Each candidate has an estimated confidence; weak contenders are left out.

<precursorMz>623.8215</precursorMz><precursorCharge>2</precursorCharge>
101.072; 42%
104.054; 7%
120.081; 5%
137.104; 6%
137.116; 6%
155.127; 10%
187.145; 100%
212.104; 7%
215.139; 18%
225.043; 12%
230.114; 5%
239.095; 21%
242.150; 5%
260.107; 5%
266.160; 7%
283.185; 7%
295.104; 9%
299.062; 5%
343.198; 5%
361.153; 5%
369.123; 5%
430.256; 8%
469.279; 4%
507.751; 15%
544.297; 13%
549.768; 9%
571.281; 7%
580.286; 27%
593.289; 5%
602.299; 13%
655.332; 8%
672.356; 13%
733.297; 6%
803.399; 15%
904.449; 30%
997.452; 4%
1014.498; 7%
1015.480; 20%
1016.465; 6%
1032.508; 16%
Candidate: TLQTMQNFQK(+8), probability 99%
Calculated mass: 1245.6267 Da
Mass error: +1.4 ppm
Backbone bonds with an ion: 8 of 9
Protein: Charged multivesicular body protein 2b (CHMP2B, Q9UQN3)
Location: 121-130
Protein's organism: Homo sapiens
Neutral mass: 1245.628 Da
Assignments: 101.07 is Imm-Q | 104.05 is Imm-M | 120.08 is Imm-F | 137.12 is y1-18 | 155.13 is y1 | 187.15 is a2 | 212.10 is internal-QT-18 | 215.14 is b2 | 230.11 is internal-QT | 242.15 is internal-LQ | 260.11 is internal-MQ | 266.16 is y2-17 | 283.19 is y2 | 343.20 is b3 | 361.15 is internal-QTM | 430.26 is y3 | 507.75 is y8-18^2+ | 544.30 is y4 | 655.33 is y5-17 | 672.36 is y5 | 803.40 is y6 | 904.45 is y7 | 1014.50 is y8-18 | 1015.48 is y8-17 | 1032.51 is y8

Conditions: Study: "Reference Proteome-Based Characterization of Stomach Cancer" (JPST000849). Source species: Homo sapiens. Digestion: trypsin. The fragmentation method was HCD, and the measurements were made on Q Exactive.